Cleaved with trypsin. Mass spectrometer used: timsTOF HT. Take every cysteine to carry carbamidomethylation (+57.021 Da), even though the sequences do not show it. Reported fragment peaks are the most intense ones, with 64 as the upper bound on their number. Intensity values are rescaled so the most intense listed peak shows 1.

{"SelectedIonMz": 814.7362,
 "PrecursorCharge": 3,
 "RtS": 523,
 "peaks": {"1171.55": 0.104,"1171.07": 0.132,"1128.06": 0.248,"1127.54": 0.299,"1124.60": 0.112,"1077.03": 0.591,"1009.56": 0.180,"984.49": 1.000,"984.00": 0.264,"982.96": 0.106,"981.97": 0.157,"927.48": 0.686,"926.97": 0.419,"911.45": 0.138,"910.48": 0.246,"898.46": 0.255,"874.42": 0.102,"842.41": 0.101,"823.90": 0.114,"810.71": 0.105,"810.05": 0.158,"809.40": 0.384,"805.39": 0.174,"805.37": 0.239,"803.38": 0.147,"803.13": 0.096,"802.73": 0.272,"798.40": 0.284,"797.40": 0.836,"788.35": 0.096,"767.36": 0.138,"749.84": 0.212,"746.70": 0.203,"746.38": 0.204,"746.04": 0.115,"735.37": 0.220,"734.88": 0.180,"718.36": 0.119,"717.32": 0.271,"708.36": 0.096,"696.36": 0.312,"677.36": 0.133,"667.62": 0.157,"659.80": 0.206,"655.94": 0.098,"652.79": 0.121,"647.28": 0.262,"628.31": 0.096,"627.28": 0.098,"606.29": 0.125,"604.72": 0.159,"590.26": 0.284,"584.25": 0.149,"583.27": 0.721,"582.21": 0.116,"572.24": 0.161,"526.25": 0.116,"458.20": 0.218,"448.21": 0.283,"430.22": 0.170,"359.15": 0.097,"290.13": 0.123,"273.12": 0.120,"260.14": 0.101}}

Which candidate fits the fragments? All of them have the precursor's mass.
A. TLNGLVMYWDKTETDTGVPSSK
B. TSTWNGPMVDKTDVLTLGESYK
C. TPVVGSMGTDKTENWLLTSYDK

B fits best.

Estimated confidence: very strong, 99%
Annotated peaks:
y4 526.25
y5 583.27
y6 696.36
y7 797.40
y8 910.48
y9 1009.56
y10 1124.60
y12(2+) 677.36
y13(2+) 734.88
y16(2+) 898.46
y17(2+) 926.97
y18(2+) 984.00
y19(2+) 1077.03
y19(3+) 718.36
y20(2+) 1127.54
y21(2+) 1171.07
b3 290.13
b5 590.26
b6 647.28
b12(2+) 659.80
b13(2+) 717.32
b4-H2O 458.20
b5-H2O 572.24
y17(2+) 13C 927.48